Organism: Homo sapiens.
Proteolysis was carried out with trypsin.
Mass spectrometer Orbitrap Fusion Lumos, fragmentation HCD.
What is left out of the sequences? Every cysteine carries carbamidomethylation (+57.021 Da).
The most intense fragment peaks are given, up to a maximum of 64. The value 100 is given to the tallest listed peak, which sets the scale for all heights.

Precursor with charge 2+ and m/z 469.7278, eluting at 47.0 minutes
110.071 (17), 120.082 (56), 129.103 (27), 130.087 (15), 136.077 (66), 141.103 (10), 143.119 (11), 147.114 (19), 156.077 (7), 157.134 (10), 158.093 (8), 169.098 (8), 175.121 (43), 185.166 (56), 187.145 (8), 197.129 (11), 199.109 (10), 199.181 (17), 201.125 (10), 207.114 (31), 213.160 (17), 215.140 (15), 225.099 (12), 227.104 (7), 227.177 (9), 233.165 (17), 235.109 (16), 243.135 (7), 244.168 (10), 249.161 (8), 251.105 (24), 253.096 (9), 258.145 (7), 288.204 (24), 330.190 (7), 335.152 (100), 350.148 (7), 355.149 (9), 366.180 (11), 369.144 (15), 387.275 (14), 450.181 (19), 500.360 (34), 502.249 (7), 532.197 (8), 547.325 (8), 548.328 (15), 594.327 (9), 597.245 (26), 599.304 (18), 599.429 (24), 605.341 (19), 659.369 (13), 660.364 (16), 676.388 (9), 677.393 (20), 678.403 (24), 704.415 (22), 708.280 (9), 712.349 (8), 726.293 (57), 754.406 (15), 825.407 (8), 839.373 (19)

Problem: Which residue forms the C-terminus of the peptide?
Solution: R, arginine.

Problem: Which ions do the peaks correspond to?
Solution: 175.121 is y1 +R; 335.152 is y2 +C; 450.181 is y3 +N[+0.9840]; 597.245 is y4 +F; 726.293 is y5 +E; 839.373 is y6 +L; 213.160 is b2 +VL; 158.093 is y1-NH3; 708.280 is y5-H2O; 185.166 is a2; 120.082 is immonium F

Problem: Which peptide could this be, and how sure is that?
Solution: VLEFN[+0.9840]CR
Reliability: 0.99

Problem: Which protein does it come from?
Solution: Trifunctional purine biosynthetic protein adenosine-3 (GART, P22102), residues 286 to 292.

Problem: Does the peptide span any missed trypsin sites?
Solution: None were missed.

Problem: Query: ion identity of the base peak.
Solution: The ion observed at m/z 335.152 is y2. It represents the last 2 residues (CR), charge 1+.

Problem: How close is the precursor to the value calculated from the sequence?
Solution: Using the theoretical m/z of 469.7237, one obtains an error of +8.8 ppm.